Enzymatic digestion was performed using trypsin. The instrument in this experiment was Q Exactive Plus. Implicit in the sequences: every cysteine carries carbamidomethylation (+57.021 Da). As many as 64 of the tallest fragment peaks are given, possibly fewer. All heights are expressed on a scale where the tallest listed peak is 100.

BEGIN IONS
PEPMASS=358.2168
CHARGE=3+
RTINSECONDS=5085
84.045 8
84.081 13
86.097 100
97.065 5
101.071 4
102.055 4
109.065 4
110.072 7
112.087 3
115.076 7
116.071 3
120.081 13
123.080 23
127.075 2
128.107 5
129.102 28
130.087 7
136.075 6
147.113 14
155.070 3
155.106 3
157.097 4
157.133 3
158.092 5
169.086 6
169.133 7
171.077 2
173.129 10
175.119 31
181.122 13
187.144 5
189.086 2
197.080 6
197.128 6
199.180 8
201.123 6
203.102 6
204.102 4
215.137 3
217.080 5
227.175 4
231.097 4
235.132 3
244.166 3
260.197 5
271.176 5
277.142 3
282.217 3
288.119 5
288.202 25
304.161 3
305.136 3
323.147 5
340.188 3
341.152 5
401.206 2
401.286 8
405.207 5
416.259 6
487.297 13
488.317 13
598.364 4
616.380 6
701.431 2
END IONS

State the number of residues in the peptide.
A total of 10 residues.

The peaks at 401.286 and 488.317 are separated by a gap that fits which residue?
Spacing 87.031 -> serine (S), residue mass 87.032.

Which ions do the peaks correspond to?
84.045 -> immonium E-H2O | 86.097 -> immonium L/I | 102.055 -> immonium E | 112.087 -> immonium R-NH3 | 158.092 -> y1-NH3 | 175.119 -> y1 | 199.180 -> a2 | 227.175 -> b2 | 271.176 -> y2-NH3 | 288.119 -> TEG internal | 288.202 -> y2 | 401.286 -> y3 | 488.317 -> y4 | 598.364 -> y6-H2O | 616.380 -> y6

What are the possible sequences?
IITEGASILR, probability 99%

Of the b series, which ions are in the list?
b2.

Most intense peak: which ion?
The identity of the m/z 86.097 peak is immonium L/I: the immonium ion of leucine or isoleucine.